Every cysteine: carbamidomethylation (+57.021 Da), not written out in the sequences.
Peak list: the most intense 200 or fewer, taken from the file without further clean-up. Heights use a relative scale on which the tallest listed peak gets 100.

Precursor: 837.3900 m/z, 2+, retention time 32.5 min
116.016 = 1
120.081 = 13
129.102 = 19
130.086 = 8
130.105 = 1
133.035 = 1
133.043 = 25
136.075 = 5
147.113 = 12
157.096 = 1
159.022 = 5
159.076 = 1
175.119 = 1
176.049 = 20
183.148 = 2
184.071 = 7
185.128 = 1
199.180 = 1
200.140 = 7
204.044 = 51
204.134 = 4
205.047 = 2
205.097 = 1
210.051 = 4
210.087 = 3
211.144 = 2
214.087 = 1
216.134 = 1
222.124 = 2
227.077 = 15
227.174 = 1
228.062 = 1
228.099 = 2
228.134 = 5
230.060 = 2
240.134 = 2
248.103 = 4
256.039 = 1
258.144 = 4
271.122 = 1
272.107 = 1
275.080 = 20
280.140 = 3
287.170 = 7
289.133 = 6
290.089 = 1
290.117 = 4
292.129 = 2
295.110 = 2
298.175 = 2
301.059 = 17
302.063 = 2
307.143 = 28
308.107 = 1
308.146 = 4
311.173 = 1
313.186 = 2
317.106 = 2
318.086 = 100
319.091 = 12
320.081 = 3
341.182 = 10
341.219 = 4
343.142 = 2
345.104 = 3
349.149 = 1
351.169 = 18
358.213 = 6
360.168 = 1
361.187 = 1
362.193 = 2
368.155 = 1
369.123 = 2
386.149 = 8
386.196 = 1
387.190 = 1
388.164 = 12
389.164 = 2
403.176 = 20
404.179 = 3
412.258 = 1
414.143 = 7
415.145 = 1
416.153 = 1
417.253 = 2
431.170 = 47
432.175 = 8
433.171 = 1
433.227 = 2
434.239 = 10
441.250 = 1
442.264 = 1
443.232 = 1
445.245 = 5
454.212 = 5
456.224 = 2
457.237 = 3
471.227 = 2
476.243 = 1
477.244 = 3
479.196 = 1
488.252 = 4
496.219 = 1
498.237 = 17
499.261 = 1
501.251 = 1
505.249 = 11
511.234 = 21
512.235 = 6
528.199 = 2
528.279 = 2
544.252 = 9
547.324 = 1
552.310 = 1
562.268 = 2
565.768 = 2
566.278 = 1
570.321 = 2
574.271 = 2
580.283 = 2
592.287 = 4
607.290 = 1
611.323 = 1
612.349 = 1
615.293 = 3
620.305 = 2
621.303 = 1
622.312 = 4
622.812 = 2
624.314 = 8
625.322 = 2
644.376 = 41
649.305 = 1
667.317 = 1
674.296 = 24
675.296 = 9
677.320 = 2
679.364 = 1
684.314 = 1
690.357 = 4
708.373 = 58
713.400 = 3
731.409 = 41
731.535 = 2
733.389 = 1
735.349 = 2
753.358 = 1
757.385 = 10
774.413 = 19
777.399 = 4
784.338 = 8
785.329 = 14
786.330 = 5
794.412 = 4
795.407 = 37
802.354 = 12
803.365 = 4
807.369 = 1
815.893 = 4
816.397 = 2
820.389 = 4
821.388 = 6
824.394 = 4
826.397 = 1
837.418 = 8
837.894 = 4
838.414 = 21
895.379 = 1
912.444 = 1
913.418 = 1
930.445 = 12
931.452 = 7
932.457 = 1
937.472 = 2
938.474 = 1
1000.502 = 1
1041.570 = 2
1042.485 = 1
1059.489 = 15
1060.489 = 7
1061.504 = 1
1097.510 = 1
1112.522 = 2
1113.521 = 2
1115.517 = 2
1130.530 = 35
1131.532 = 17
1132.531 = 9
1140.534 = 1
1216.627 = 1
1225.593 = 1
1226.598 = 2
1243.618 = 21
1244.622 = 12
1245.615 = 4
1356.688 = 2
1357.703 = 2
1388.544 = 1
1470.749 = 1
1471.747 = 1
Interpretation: (carb)-CNLLAEKQYGFCK (0.99)
Precursor error: -2.8 ppm
Matched intensity: 55%
From protein: Alpha-2-HS-glycoprotein (AHSG, P02765)
Location: 219-231
Taxon: Homo sapiens
Observed mass: 1672.765 Da
Residues the ladder does not order: none
Identified fragments: 120.08: imm F, 129.10: y1-H2O, 130.09: y1-NH3, 130.11: y1-H2O+i, 133.04: imm C(cam), 136.08: imm Y, 147.11: y1, 176.05: a1, 185.13: int(LA), 199.18: int(LL-CO), 200.14: int(NL-CO), 204.04: b1, 205.05: b1+i, 205.10: int(GF), 227.17: int(LL), 228.13: int(NL), 240.13: int(EK-H2O), 258.14: int(EK), 289.13: y2-H2O, 290.09: a2, 290.12: y2-NH3, 292.13: int(QY), 301.06: b2-NH3, 302.06: b2-NH3+i, 307.14: y2, 308.11: int(FC), 308.15: y2+i, 318.09: b2, 319.09: b2+i, 341.22: int(NLL), 349.15: int(QYG), 403.18: a3, 404.18: a3+i, 412.26: int(NLLA), 414.14: b3-NH3, 415.15: b3-NH3+i, 431.17: b3, 432.18: b3+i, 442.26: int(LAEK), 454.21: y3, 457.24: int(AEKQ), 477.24: int(KQYG), 496.22: int(QYGF), 511.23: y4, 512.24: y4+i, 544.25: b4, 565.77: y9²⁺, 615.29: b5, 622.31: y10²⁺, 622.81: y10²⁺+i, 674.30: y5, 675.30: y5+i, 785.33: y6-NH3, 786.33: y6-NH3+i, 802.35: y6, 913.42: y7-NH3, 930.45: y7, 931.45: y7+i, 932.46: y7+2i, 1059.49: y8, 1060.49: y8+i, 1112.52: y9-H2O, 1113.52: y9-H2O+i, 1130.53: y9, 1131.53: y9+i, 1132.53: y9+2i, 1225.59: y10-H2O, 1243.62: y10, 1244.62: y10+i, 1245.62: y10+2i, 1356.69: y11, 1357.70: y11+i, 1470.75: y12, 1471.75: y12+i

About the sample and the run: Organism: Homo sapiens. Sample conditions: material: lung tissue; clinical group: lung squamous cell carcinoma tumor; method: label-free LC-MS/MS, Q Exactive, basic reversed-phase fractionation; fraction: bRPLC fraction 07. Proteolytic enzyme: trypsin. Note that fragmentation was by HCD.